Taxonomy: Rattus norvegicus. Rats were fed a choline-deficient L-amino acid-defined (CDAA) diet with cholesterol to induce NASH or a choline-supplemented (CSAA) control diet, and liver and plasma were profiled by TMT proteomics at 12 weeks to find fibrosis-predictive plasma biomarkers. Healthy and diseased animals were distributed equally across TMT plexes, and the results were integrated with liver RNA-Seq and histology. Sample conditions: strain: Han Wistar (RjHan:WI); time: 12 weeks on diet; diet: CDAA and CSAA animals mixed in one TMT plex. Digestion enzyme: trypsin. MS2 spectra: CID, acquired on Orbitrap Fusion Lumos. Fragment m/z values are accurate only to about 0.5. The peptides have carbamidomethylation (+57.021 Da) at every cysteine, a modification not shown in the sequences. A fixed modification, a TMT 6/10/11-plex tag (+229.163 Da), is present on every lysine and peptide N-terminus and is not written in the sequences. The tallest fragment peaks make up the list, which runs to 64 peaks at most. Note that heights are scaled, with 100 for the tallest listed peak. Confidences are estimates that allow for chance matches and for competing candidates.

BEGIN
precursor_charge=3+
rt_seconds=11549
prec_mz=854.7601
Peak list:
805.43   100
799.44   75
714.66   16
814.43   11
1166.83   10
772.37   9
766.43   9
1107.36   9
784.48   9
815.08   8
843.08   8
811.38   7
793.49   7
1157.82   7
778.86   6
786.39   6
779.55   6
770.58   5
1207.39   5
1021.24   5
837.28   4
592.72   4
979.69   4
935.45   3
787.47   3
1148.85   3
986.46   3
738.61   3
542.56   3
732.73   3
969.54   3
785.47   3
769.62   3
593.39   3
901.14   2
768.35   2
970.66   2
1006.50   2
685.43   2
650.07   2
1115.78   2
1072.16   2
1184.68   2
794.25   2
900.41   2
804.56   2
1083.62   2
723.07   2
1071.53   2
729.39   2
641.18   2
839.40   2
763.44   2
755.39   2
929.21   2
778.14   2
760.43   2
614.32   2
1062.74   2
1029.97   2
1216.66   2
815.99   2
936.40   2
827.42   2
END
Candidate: LVQDVANNTNEEAGDGTTTATVL
Conf.: 90%
Other contenders: none close
Modified residues: only the fixed ones
Theoretical neutral mass: 2561.2660 Da
Precursor mass error: -2.9 ppm
Matched intensity: 43%
Cleavages seen: 8 of 22
Neutral mass: 2561.258 Da
Cleavage: one end was not made by the enzyme
Assigned peaks: b4 685.43, b11^2+ 714.66, b5-H2O 766.43, b5 784.48, b5 isotope 785.47, b13-H2O^2+ 805.43, b13^2+ 814.43, y10 935.45, y10 isotope 936.40, b7 969.54, y11 1006.50, b20-H2O^2+ 1107.36, b21^2+ 1166.83, b9 1184.68